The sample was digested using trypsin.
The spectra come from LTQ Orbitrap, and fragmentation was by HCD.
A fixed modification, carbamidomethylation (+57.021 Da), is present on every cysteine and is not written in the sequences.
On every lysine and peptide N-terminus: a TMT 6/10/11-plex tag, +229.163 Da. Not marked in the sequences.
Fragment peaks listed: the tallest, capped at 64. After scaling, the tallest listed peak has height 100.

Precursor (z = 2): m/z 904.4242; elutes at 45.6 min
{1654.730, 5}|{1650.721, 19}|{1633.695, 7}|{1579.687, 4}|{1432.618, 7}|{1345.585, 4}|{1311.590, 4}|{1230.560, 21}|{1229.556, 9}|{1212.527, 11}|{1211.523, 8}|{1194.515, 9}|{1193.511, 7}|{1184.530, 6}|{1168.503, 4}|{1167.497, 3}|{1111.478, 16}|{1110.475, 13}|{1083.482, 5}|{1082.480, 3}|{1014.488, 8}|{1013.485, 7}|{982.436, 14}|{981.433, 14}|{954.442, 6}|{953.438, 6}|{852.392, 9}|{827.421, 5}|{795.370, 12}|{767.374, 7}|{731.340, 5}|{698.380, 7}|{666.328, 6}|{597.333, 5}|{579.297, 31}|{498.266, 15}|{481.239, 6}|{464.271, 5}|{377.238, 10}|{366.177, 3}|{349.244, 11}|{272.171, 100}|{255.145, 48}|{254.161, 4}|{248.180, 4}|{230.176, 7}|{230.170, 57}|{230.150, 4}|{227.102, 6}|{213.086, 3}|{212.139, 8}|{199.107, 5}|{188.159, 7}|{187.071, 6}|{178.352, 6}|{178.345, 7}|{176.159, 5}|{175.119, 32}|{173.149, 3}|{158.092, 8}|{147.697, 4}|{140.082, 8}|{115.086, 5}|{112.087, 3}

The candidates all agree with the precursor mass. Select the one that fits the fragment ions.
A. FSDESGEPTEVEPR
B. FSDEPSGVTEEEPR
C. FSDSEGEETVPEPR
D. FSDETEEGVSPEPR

Option: C; peptide: FSDSEGEETVPEPR.

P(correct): 90%
Matched peaks:
y1 175.119
y2 272.171
y4 498.266
y5 597.333
y6 698.380
y7 827.421
y9 1013.485
y11 1229.556
b1 377.238
b2 464.271
b3 579.297
b4 666.328
b5 795.370
b6 852.392
b7 981.433
b8 1110.475
b9 1211.523
y1-NH3 158.092
y2-H2O 254.161
y2-NH3 255.145
y4-NH3 481.239
y11-NH3 1212.527
b9-H2O 1193.511
a1 349.244
a5 767.374
a7 953.438
a8 1082.480
EG internal 187.071
PE-CO internal 199.107
PE internal 227.102
Imm-R-NH3 112.087
intact tag 230.170
a7 13C 954.442
b7 13C 982.436
y9 13C 1014.488
b8 13C 1111.478
b9-H2O 13C 1194.515